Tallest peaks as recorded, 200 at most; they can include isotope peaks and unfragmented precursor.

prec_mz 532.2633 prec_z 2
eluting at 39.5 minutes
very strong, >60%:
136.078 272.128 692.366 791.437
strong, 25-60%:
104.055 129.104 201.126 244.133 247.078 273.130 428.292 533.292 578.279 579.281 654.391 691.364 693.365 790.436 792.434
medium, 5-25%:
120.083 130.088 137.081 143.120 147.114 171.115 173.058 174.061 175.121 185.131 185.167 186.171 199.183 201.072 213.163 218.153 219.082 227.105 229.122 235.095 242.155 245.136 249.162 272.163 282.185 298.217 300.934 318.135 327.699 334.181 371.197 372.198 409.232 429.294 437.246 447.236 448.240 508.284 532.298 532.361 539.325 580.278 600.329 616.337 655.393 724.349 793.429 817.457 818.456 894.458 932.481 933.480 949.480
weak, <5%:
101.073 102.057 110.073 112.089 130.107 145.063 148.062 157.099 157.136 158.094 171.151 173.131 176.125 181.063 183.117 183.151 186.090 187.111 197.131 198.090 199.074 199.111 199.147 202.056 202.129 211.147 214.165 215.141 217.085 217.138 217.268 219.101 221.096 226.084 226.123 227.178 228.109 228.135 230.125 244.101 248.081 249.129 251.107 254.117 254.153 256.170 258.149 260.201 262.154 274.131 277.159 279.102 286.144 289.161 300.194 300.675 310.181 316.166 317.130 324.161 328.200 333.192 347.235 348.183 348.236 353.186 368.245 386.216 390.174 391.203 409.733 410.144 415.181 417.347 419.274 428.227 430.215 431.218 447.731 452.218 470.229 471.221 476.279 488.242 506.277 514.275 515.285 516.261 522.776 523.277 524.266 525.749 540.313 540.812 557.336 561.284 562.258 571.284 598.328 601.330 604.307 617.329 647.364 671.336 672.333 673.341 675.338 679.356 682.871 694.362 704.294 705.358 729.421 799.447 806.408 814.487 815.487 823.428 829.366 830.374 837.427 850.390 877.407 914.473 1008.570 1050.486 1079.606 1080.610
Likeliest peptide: MDYPEPIAK, 90%
Modified residues: none; Elemental formula: C48H74N10O15S; Calculated mass: 1062.5056 Da; Mass error: +6.1 ppm; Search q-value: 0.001; Order taken from the database: P6-I7
Peak annotations:
m/z 147.114: y1
m/z 218.153: y2
m/z 428.292: y4
m/z 557.336: y5
m/z 654.391: y6
m/z 327.699: y6(2+)
m/z 817.457: y7
m/z 409.232: y7(2+)
m/z 932.481: y8
m/z 247.078: b2
m/z 410.144: b3
m/z 129.104: y1-18
m/z 130.088: y1-17
m/z 201.126: y2-17
m/z 539.325: y5-18
m/z 540.313: y5-17
m/z 799.447: y7-18
m/z 914.473: y8-18
m/z 219.082: a2
m/z 282.185: internal-PIA
m/z 324.161: internal-PEP
m/z 390.174: internal-YPE
m/z 437.246: internal-PEPI
m/z 508.284: internal-PEPIA
m/z 102.057: imm(E)
m/z 104.055: imm(M)
m/z 136.078: imm(Y)
m/z 130.107: y1-18 iso1
m/z 137.081: imm(Y) iso1
m/z 202.129: y2-17 iso1
m/z 248.081: b2 iso1
m/z 328.200: y6(2+) iso1
m/z 409.733: y7(2+) iso1
m/z 429.294: y4 iso1
m/z 655.393: y6 iso1
m/z 818.456: y7 iso1
m/z 933.480: y8 iso1

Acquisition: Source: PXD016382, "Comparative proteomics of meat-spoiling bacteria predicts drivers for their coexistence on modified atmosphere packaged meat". The sample: material: bacterial cells; medium: meat simulation medium; time: exponential growth phase. Protease used: trypsin. MS instrument: Q Exactive HF-X | fragmentation: HCD.